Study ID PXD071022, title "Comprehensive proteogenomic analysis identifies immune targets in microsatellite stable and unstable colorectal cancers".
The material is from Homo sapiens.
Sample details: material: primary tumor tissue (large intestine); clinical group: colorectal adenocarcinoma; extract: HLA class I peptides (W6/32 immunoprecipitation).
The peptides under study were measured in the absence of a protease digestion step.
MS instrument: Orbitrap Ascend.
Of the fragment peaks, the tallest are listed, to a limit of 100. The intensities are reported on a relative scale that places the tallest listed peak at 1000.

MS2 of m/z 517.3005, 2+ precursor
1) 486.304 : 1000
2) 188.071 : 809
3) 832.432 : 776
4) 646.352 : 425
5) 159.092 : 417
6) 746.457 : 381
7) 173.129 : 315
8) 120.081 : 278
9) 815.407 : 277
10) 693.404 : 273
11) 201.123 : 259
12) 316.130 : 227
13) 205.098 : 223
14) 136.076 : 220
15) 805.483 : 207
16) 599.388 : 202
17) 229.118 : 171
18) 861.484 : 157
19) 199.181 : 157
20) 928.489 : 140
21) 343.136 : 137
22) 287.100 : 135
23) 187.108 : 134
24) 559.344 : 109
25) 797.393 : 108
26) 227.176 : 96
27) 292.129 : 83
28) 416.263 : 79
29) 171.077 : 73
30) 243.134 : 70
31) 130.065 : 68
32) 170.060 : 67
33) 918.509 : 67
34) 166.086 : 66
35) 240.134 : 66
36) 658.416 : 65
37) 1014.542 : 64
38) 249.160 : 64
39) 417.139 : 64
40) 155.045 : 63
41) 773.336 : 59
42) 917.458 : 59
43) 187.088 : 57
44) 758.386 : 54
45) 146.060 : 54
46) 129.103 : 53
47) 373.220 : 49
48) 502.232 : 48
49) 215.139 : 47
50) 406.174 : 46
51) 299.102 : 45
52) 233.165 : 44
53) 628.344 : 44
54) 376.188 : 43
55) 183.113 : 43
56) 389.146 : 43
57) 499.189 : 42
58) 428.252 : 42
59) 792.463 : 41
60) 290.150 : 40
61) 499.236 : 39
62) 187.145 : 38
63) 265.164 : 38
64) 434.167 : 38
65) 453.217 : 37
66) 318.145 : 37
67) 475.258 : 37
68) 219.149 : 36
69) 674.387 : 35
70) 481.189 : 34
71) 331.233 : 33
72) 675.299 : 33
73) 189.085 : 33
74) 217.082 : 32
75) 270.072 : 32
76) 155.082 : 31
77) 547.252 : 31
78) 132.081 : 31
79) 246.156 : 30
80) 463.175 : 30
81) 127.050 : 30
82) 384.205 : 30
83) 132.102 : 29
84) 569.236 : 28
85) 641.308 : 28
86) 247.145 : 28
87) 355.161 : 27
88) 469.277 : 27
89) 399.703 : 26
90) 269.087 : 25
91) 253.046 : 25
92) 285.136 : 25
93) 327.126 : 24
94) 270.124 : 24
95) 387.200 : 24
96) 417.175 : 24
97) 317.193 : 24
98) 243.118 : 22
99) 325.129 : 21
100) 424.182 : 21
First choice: VEFVVEKAL (fairly confident, 90%)
Modified residues: none
Chemical formula: C49H80N10O14
Error: +0.9 ppm
Intensity explained: 11%
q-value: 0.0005
Source protein: Fanconi anemia group I protein (FANCI, Q9NVI1)
Protein's organism: Homo sapiens
Interpreted peaks: 132.102 -> y(1), 331.233 -> y(3), 559.344 -> y(5), 658.416 -> y(6), 805.483 -> y(7), 229.118 -> b(2), 376.188 -> b(3), 475.258 -> b(4), 201.123 -> a(2), 120.081 -> imm F